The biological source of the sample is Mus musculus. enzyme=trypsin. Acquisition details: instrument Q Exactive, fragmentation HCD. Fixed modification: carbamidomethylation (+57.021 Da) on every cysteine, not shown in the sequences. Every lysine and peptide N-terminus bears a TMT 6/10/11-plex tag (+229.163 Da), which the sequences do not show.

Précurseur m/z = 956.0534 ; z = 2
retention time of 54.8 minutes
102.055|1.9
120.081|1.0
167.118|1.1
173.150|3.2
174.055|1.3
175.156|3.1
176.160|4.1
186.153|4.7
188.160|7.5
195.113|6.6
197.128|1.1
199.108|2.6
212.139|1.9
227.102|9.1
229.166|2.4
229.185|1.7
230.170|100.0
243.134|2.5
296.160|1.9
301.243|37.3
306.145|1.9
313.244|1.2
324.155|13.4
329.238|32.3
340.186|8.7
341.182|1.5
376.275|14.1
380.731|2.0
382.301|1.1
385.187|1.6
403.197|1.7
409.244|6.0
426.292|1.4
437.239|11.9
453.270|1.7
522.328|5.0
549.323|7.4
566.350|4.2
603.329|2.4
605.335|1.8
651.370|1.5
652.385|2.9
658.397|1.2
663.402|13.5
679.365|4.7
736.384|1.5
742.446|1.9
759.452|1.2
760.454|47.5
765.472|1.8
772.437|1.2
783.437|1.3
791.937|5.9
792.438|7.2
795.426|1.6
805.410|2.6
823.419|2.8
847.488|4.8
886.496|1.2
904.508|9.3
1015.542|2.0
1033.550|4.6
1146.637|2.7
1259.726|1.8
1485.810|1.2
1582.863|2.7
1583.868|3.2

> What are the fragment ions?
  230.170 whole tag
  760.454 y4
  301.243 a1
  329.238 b1
  376.275 y1
  663.402 y3
  324.155 internal PPE
  437.239 internal PPEL
  904.508 y6
  227.102 internal PE
  340.186 internal PEL
  549.323 y2-NH3
  792.438 y12++ iso1
  195.113 internal PP
  791.937 y12++
  847.488 y5
  679.365 internal PPELLE
  1033.550 y7
  566.350 y2
  1583.868 y12 iso1
  652.385 b4
  1582.863 y12
  1146.637 y8
  199.108 internal PE-CO
  243.134 internal EL
  1015.542 y7-H2O
  306.145 internal PPE-H2O
  742.446 y4-H2O
  102.055 E immonium
  765.472 b5
  1259.726 y9
  453.270 internal PELL
  385.187 internal PPW[Trp->Kynurenin]
  426.292 b2
  1485.810 y11
  886.496 y6-H2O
  167.118 internal PP-CO

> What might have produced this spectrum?
VPPELLEGSPPW[Trp->Kynurenin]K
Match confidence: 90%